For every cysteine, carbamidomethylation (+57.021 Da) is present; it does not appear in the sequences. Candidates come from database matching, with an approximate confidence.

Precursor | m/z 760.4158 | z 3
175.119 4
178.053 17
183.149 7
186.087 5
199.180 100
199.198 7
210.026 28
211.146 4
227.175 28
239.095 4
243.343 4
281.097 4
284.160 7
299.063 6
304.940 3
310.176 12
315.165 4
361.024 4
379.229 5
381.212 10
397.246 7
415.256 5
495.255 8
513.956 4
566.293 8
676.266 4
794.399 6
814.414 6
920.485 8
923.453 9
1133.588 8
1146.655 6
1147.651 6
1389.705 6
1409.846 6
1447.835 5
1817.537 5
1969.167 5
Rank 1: IISTIVDRTFPLEEVANAYK (90%)
Modifications: none
Error: +2.0 ppm
Bonds covered: 9 of 19
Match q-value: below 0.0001
Protein's organism: Leishmania tarentolae
Annotation: internal PL-CO = 183.149 | internal AN = 186.087 | a2 = 199.180 | internal PL = 211.146 | b2 = 227.175 | y2 = 310.176 | y3 = 381.212 | b4-H2O = 397.246 | b4 = 415.256 | y4 = 495.255 | y5 = 566.293 | y7 = 794.399 | y8 = 923.453 | y10 = 1133.588 | b10 = 1146.655 | b10 isotope = 1147.651

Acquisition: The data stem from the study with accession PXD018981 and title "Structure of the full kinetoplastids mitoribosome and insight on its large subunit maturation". The study covers Leishmania tarentolae and Trypanosoma cruzi cruzi. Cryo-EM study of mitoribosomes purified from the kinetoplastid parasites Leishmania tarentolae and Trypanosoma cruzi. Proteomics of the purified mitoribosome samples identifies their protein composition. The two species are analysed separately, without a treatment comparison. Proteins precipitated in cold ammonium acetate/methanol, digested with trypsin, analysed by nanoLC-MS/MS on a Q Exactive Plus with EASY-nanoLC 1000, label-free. Proteins were subjected to digestion with trypsin.